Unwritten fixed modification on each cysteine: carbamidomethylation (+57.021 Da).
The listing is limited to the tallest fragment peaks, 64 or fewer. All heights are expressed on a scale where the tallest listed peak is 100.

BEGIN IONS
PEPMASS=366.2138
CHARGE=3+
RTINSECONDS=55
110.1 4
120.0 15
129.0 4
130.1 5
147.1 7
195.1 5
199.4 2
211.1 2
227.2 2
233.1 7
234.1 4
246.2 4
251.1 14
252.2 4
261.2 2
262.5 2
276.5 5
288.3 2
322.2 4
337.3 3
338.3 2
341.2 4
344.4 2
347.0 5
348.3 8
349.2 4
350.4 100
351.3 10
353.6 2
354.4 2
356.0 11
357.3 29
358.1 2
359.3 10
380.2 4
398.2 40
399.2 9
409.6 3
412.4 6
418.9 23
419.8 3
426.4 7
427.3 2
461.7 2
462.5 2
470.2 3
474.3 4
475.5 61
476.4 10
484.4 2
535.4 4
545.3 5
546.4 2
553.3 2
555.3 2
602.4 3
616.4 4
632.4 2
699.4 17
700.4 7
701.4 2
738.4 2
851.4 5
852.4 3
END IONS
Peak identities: 147.1 y_1 +K; 246.2 y_2 +V; 359.3 y_3 +L; 545.3 y_4 +W; 602.4 y_5 +G; 699.4 y_6 +P; 350.4 y_6 2+; 418.9 y_7 2+ +H; 475.5 y_8 2+ +L; 261.2 b_2 +FL; 398.2 b_3 +H; 738.4 b_6 +PGW; 851.4 b_7 +L; 426.4 b_7 2+; 130.1 y_1-NH3; 380.2 b_3-H2O; 233.1 a_2; 110.1 Imm-H; 120.0 Imm-F; 399.2 b_3 M+1; 700.4 y_6 M+1; 852.4 b_7 M+1
Candidates, best first:
  FLHPGWLVK (confidence 99%)
Precursor neutral mass: 1095.620 Da
Order not shown by the fragments: none

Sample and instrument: Peptides were produced with trypsin as the protease. The spectra were recorded on LTQ Orbitrap Velos. MS2 resolution: low (0.5 m/z tolerance).